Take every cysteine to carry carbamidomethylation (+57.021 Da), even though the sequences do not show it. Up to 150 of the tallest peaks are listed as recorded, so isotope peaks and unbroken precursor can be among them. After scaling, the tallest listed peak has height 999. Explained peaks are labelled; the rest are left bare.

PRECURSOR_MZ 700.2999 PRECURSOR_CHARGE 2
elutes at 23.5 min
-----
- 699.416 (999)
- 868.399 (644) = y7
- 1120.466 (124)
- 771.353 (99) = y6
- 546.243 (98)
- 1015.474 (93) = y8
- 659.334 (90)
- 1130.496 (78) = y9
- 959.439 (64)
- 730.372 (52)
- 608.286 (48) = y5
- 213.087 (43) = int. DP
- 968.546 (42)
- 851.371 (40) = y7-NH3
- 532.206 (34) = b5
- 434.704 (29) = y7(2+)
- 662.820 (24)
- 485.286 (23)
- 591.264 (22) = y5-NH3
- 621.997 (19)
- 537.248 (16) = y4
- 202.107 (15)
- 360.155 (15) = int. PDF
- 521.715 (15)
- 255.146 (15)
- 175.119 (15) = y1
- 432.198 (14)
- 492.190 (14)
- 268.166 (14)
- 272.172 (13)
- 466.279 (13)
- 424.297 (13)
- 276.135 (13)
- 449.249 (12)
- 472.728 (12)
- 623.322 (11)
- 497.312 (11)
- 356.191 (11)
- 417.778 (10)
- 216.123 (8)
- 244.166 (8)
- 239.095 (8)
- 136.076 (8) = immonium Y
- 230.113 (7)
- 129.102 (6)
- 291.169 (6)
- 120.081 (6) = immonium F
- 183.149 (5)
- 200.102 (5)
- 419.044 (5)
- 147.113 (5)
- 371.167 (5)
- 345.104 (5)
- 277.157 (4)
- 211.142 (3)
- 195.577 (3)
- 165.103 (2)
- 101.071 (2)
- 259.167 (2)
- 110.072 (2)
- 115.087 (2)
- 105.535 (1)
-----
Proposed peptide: GDPDFPYATCTR
Posterior probability: 99%
Chemical formula: C60H86N16O21S
Mass error: -1.5 ppm
Backbone bonds with an ion: 7 of 11
Protein's organism: Chlamydomonas reinhardtii
Order not shown by the fragments: G1-P3, T9-T11

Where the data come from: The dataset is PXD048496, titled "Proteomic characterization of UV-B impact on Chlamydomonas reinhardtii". The biological source of the sample is Chlamydomonas reinhardtii. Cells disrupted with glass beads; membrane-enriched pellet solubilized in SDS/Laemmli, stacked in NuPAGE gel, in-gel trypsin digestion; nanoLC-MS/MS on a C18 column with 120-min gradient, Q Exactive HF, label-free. Experimental condition: material: cells, membrane-enriched pellet; treatment: control (UV-B blocked); time: 16 h; medium: High Salt Medium. Proteolytic enzyme: trypsin. MS instrument: Q Exactive HF.